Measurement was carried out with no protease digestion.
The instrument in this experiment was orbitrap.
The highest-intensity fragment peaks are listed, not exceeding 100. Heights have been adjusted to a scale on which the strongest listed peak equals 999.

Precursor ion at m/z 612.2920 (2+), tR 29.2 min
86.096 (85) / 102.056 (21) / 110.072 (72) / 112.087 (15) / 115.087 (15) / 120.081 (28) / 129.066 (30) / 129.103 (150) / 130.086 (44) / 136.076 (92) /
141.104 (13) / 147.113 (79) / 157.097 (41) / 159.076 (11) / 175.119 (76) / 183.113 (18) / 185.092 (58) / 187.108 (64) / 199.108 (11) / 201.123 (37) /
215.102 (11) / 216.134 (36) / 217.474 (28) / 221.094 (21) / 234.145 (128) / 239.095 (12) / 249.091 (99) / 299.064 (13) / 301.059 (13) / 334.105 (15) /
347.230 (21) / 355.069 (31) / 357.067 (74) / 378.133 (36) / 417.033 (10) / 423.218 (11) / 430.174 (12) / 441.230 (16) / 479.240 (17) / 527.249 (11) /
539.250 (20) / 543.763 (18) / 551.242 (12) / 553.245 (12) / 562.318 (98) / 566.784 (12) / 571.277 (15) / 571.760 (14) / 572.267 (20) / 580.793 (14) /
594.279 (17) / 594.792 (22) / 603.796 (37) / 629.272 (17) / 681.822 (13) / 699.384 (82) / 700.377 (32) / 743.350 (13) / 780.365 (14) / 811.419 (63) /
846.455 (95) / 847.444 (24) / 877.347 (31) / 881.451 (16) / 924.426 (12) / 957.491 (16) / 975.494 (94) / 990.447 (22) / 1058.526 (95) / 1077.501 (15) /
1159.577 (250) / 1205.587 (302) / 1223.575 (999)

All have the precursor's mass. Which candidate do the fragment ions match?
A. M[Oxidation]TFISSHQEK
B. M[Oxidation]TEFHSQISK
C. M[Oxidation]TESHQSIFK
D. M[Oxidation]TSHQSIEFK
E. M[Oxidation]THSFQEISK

Answer: B
The counts of b and y ions that match are 3 for A, 11 for B, 5 for C, 4 for D and 7 for E.

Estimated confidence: secure, 99%
Peak assignments: imm. L/I 86.096; imm. E 102.056; imm. H 110.072; imm. F 120.081; y1-H2O 129.103; y1-NH3 130.086; y1 147.113; b2-CH4SO 185.092; y2-H2O 216.134; a2 221.094; y2 234.145; b2 249.091; y3 347.230; b3 378.133; b7-H2O(2+) 430.174; y8-H2O(2+) 479.240; y5 562.318; y6 699.384; y7 846.455; b7 877.347; y8-H2O 957.491; y8 975.494; b8 990.447; y9-H2O 1058.526; prec 1223.575